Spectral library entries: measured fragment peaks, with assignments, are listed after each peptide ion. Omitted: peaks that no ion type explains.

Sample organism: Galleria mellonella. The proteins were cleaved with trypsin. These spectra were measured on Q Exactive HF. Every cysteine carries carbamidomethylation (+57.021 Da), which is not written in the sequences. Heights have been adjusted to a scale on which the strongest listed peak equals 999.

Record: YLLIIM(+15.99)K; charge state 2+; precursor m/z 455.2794
227.1759 [237] "int(LL)"
230.1504 [187] "y2-CH4SO"
249.1602 [999] "a2"
261.1275 [120] "int(IM(+15.99))"
276.1381 [61] "y2-H2O"
277.1551 [304] "b2"
294.1488 [450] "y2"
340.2604 [129] "int(LLI)"
343.2348 [211] "y3-CH4SO"
374.2103 [65] "int(IIM(+15.99))"
390.2394 [32] "b3"
407.2316 [368] "y3"
453.3438 [19] "int(LLII)"
487.2959 [45] "int(LIIM(+15.99))"
520.3173 [198] "y4"
569.4035 [441] "y5-CH4SO"
633.4020 [377] "y5"
682.4867 [116] "y6-CH4SO"
746.4841 [68] "y6"
Confidence in the match: very strong

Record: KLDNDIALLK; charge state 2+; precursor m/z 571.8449
201.1236 [106] "int(LD-CO)"
224.1766 [124] "b2-H2O"
225.1600 [95] "b2-NH3"
229.1186 [93] "int(LD)"
230.0781 [104] "int(DN)"
242.1871 [203] "b2"
260.1973 [696] "y2"
298.2137 [117] "int(IAL)"
300.1560 [110] "int(DIA)"
343.1636 [137] "int(LDN)"
345.1057 [262] "int(DND)"
357.2150 [188] "b3"
373.2817 [308] "y3"
414.1987 [151] "int(NDIA)"
444.3194 [310] "y4"
458.1878 [330] "int(LDND)"
557.4044 [232] "y5"
563.3300 [220] "p-NH3++"
568.2764 [112] "b5-H2O"
569.2607 [198] "b5-NH3"
586.2863 [385] "b5"
671.3740 [89] "a6"
682.3436 [108] "b6-NH3"
699.3685 [379] "b6"
753.3832 [289] "b7-NH3"
770.4056 [999] "b7"
786.4707 [255] "y7"
866.4601 [193] "b8-NH3"
883.4908 [824] "b8"
901.5004 [830] "y8"
996.5728 [142] "b9"
1014.5835 [680] "y9"
Confidence in the match: very strong

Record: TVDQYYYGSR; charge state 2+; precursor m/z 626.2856
201.1238 [298] "b2"
215.1029 [34] "int(VD)"
244.0932 [263] "int(DQ)"
245.1282 [25] "y2-NH3"
299.1400 [61] "int(YY-CO)"
302.1467 [60] "y3-NH3"
316.1512 [66] "b3"
319.1735 [143] "y3"
327.1318 [40] "int(YY)"
407.1580 [65] "int(DQY)"
465.2112 [87] "y4-NH3"
482.2362 [221] "y4"
628.2743 [38] "y5-NH3"
645.3004 [461] "y5"
808.3622 [498] "y6"
918.4086 [27] "y7-H2O"
919.3983 [194] "y7-NH3"
936.4192 [351] "y7"
1033.4420 [58] "y8-H2O"
1034.4301 [85] "y8-NH3"
1051.4501 [999] "y8"
Confidence in the match: very strong

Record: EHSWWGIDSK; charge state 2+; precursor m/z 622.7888
203.0664 [100] "int(DS)"
216.1348 [124] "y2-H2O"
234.1455 [971] "y2"
239.1137 [178] "a2"
249.0987 [765] "b2-H2O"
267.1093 [999] "b2"
274.1196 [141] "int(SW)"
286.1397 [98] "int(GID)"
336.1323 [574] "b3-H2O"
349.1726 [318] "y3"
354.1427 [329] "b3"
462.2550 [80] "y4"
472.2221 [172] "int(WGID)"
517.2222 [153] "int(SWWG)"
519.2780 [565] "y5"
522.2118 [146] "b4-H2O"
613.7870 [82] "p-H2O++"
687.3441 [84] "y6-H2O"
705.3614 [502] "y6"
891.4354 [224] "y7"
978.4730 [572] "y8"
Confidence in the match: very strong